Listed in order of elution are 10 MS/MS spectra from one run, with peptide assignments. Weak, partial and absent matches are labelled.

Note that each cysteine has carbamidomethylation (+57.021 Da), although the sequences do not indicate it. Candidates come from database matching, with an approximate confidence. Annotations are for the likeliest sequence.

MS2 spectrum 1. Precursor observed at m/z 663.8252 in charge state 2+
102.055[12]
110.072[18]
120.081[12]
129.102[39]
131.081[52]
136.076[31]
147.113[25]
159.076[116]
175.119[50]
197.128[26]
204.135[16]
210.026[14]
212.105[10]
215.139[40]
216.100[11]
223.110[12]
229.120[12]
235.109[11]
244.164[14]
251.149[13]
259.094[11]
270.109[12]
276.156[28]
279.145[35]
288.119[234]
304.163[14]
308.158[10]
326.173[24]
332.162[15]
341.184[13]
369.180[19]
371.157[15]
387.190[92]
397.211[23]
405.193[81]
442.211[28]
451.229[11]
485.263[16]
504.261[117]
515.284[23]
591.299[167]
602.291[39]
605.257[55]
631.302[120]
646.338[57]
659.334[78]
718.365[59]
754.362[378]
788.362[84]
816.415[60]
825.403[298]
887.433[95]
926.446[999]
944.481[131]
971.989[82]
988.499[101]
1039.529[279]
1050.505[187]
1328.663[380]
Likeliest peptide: unassigned

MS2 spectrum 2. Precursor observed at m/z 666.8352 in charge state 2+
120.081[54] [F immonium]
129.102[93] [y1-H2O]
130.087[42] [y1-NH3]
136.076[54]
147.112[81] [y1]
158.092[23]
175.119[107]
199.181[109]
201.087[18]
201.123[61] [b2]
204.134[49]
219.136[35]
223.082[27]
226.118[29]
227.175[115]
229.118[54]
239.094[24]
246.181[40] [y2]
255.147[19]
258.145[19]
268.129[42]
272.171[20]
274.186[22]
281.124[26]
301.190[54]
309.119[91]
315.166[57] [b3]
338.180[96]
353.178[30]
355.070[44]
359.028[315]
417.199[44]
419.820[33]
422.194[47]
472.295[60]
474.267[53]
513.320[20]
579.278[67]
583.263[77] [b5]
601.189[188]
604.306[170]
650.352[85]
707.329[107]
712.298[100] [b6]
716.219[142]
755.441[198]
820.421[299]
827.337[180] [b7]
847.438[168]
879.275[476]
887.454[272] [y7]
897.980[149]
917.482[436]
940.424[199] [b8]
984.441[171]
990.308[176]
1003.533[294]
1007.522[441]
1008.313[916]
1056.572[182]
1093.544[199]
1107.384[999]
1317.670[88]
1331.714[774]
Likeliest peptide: LSNMHEDLFVK, fairly confident, 90%
Modifications: none
Calculated monoisotopic mass: 1331.6544 Da
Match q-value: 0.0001
Residues the ladder does not order: L1-S2

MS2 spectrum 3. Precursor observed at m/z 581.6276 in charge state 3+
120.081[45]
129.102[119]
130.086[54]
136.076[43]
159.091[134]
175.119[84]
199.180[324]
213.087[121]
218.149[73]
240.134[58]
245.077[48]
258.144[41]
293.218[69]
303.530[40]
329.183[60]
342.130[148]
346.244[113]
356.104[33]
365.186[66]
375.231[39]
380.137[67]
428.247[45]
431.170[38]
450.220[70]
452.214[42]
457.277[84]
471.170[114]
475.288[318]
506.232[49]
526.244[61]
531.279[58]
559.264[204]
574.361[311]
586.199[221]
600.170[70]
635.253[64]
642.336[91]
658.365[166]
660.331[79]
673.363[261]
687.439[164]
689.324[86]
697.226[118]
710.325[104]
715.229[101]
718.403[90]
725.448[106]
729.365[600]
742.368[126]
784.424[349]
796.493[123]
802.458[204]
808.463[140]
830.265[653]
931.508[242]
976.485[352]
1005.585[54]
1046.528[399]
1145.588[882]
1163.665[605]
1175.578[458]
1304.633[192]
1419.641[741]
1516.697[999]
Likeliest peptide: unassigned

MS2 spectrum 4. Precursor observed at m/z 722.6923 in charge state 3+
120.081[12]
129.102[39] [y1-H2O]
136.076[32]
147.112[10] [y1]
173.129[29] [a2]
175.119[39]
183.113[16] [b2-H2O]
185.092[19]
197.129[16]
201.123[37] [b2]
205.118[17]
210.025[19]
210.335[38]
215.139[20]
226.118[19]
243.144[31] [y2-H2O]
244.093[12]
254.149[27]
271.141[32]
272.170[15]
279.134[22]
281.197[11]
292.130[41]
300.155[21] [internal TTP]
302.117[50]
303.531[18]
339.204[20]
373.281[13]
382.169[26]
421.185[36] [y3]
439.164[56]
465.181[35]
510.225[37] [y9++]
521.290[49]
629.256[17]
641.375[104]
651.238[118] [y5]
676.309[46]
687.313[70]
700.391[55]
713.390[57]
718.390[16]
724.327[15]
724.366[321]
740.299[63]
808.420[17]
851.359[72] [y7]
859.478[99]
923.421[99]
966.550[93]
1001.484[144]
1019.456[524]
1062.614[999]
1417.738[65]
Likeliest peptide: VTLSATGTITTTPATVDDCNK, fairly confident, 90%
Modifications: only the fixed ones
Calculated monoisotopic mass: 2165.0522 Da
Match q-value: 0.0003
Residues the ladder does not order: V1-T2, L3-T12, P13-A14, T15-V16, C19-N20

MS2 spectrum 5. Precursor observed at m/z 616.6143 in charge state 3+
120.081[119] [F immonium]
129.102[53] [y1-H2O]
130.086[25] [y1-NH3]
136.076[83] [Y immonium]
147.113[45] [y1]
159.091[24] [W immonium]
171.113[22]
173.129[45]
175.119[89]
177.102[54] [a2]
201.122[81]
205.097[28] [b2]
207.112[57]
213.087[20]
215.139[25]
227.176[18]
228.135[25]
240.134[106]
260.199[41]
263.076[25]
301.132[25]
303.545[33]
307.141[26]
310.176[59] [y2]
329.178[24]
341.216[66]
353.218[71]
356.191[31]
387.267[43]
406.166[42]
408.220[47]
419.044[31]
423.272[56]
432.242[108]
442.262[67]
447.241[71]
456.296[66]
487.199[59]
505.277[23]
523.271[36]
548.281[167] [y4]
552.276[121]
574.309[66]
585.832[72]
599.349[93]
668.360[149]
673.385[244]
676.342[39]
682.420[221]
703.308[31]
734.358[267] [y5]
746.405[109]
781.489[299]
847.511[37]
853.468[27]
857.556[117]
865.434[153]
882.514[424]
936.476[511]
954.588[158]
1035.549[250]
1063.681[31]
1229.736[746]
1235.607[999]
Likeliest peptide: GFM(+15.99)TGSTDTSLWTHYK, fairly confident, 90%
Modifications: oxidation on M3
Calculated monoisotopic mass: 1846.8196 Da
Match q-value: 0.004
Residues the ladder does not order: G1-F2, M3-L11, T13-H14

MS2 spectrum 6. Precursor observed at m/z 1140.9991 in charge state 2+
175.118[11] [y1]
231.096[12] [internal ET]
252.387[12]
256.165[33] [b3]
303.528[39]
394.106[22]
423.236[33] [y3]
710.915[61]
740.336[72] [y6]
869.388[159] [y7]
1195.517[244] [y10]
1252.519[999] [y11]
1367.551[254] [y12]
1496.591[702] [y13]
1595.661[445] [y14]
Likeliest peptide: ALAAETEVEDGPNDEGEMFTR, confident, 99%
Modifications: none
Calculated monoisotopic mass: 2279.9852 Da
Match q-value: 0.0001
Residues the ladder does not order: A1-A3, A4-E7, P12-D14, G16-M18, F19-T20

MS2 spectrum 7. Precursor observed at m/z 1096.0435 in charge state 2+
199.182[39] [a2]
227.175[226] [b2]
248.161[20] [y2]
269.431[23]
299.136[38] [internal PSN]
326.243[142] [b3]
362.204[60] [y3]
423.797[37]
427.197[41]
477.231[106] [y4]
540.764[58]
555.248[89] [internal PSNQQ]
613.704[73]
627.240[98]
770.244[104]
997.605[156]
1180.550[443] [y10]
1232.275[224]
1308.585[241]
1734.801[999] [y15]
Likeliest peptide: ILVMPSNQQNFNNTLDNTK, fairly confident, 90%
Modifications: none
Calculated monoisotopic mass: 2190.0739 Da
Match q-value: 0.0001
Residues the ladder does not order: P5-Q9, N10-L15, T18-K19

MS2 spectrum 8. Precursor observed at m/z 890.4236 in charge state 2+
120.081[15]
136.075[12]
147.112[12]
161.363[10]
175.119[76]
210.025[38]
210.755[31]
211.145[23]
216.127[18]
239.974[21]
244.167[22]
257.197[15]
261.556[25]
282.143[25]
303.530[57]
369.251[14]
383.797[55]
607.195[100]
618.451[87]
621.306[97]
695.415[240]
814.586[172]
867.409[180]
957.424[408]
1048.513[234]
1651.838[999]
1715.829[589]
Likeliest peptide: unassigned

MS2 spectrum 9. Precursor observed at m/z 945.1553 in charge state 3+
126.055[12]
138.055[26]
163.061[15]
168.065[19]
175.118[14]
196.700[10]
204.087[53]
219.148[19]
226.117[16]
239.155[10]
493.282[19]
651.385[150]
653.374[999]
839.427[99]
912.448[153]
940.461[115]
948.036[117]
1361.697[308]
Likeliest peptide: unassigned

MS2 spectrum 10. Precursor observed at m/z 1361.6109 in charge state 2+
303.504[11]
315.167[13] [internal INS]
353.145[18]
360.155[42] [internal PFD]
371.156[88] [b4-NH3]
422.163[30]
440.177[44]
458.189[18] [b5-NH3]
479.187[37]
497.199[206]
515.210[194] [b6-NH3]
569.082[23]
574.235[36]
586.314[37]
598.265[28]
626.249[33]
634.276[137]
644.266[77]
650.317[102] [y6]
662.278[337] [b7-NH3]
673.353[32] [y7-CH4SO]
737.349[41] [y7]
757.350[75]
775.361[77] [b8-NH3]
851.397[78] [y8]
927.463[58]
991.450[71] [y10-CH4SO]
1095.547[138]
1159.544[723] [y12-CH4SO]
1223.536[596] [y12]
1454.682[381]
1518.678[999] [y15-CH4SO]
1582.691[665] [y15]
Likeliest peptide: QTGTSGFINSFPFDPAGM(+15.99)NSPSM(+15.99)ATK, tentative, 60%

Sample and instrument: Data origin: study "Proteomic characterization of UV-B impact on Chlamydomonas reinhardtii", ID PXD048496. Sample origin: Chlamydomonas reinhardtii. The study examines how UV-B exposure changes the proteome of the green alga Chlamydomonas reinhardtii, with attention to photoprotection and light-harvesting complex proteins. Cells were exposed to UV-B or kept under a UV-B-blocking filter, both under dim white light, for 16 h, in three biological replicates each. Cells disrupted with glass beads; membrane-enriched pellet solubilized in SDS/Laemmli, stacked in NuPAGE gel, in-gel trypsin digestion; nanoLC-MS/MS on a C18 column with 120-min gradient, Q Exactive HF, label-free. Conditions of this sample: material: cells, membrane-enriched pellet; treatment: control (UV-B blocked); time: 16 h; medium: High Salt Medium. The peptides result from digestion with trypsin. The mass spectrometer was Q Exactive HF.